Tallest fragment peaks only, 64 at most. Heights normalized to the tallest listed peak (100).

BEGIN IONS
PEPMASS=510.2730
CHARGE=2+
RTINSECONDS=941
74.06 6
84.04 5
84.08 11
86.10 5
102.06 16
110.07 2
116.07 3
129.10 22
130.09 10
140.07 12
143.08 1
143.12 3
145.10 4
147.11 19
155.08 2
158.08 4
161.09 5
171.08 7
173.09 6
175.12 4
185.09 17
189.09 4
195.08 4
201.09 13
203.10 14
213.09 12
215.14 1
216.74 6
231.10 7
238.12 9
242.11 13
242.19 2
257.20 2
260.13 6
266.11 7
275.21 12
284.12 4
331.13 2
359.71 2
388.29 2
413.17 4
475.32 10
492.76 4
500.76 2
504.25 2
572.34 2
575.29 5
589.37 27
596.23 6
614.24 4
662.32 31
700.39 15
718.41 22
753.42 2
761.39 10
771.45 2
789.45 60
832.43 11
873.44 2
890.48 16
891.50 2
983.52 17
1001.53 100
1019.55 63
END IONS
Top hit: ETAENSLKK
Chance of being right: 0.99
Close rivals: none
Elemental formula: C42H74N12O17
Calculated mass: 1018.5295 Da
Precursor error: +1.9 ppm
Bonds covered: 7 of 8
Protein match: Heat shock protein 105 kDa (HSPH1, Q92598)
Neutral mass: 1018.531 Da
Residues whose order the peaks leave open: E1-T2
Peak assignments:
- 74.06: imm(T)
- 84.04: imm(E-H2O)
- 84.08: imm(K-NH3)
- 86.10: imm(L/I)
- 102.06: a1
- 129.10: y1-H2O
- 130.09: y1-NH3
- 147.11: y1
- 203.10: a2
- 213.09: b2-H2O
- 231.10: b2
- 257.20: y2-H2O
- 275.21: y2
- 284.12: b3-H2O
- 331.13: int(ENS)
- 359.71: y6++
- 388.29: y3
- 413.17: b4-H2O
- 475.32: y4
- 572.34: y5-NH3
- 589.37: y5
- 614.24: b6-H2O
- 700.39: y6-H2O
- 718.41: y6
- 789.45: y7
- 873.44: b8

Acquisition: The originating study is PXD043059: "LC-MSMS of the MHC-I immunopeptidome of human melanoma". The sample was taken from Homo sapiens. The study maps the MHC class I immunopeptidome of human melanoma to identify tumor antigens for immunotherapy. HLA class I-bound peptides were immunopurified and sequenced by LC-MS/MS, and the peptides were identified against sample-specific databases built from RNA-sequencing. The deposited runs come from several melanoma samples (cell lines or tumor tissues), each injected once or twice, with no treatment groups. Experimental condition: extract: MHC class I immunoprecipitated peptides. Was there a digestion step? No, the peptides were measured without protease treatment. Data were collected on orbitrap.